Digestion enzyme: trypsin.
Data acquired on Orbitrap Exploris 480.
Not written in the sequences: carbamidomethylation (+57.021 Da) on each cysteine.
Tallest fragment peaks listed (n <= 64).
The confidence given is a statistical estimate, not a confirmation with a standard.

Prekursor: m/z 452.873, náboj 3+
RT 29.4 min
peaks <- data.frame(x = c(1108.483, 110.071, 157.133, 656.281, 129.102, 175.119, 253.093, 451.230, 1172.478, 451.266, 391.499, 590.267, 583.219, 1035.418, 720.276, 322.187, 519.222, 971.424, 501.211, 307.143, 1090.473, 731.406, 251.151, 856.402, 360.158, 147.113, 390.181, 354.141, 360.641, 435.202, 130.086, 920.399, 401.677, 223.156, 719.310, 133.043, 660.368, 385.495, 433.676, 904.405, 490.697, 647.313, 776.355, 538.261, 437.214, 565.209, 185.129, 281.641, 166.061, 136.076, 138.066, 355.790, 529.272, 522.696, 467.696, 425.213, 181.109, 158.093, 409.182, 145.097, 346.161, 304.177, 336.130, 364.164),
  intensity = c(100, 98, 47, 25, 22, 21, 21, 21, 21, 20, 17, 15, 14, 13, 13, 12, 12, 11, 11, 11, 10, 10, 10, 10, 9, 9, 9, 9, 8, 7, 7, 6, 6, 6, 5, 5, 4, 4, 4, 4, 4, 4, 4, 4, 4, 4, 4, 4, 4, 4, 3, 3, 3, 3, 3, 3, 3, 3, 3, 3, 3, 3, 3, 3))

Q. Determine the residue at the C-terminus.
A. Lysine [K].

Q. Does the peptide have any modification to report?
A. Yes. What should be reported: oxidation on M9.

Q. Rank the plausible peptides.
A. AIHDTVHEM(ox)CK [99%]

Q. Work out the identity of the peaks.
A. imm. H at 110.071, y1-H2O at 129.102, y1-NH3 at 130.086, imm. C(cam) at 133.043, y1 at 147.113, a2 at 157.133, b2 at 185.129, b3-H2O at 304.177, y2 at 307.143, b3 at 322.187, internal HDT-H2O at 336.130, internal HDT at 354.141, y5²⁺ at 360.641, y3-CH4SO at 390.181, y9³⁺ at 391.499, b4 at 437.214, y4-CH4SO at 519.222, b5 at 538.261, y4-H2O at 565.209, y4 at 583.219, y5-CH4SO at 656.281, y5 at 720.276, y7-CH4SO at 856.402, y7 at 920.399, y8-CH4SO at 971.424, y8 at 1035.418, y9-CH4SO at 1108.483, y9 at 1172.478